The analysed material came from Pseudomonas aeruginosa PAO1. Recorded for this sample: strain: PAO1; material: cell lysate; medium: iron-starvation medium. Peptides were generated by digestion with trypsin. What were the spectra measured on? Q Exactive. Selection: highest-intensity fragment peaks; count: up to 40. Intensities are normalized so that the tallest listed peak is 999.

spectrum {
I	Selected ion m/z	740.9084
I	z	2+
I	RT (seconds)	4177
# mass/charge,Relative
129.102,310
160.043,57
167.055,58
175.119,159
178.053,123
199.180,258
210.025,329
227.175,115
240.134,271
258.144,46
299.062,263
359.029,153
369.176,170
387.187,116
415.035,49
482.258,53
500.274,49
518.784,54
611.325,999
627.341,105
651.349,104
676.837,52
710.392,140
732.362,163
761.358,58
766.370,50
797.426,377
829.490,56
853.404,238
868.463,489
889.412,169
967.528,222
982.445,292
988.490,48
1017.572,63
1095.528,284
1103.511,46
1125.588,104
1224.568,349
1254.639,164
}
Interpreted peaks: 175.119: y1 +R, 611.325: y6, 710.392: y7 +V, 797.426: y8 +S, 868.463: y9 +A, 1125.588: y12 +GTV, 1254.639: y13 +E, 227.175: b2 +LI, 199.180: a2
Proposed sequence: LIEGTVASVPPQGGR (confidence 99%)
Modified residues: none; Chemical formula: C64H109N19O21; Error: -1.5 ppm; Matched intensity: 39%; From protein: ATP-dependent Clp protease ATP-binding subunit ClpX (clpX, Q9I2U0)
Probable second peptide in the scan: EKELESDAELYR (2+, m/z 741.36): 258.144: b2, 387.187: b3, 500.274: b4, 651.349: y5, 766.370: y6, 853.404: y7, 982.445: y8, 1095.528: y9, 1224.568: y10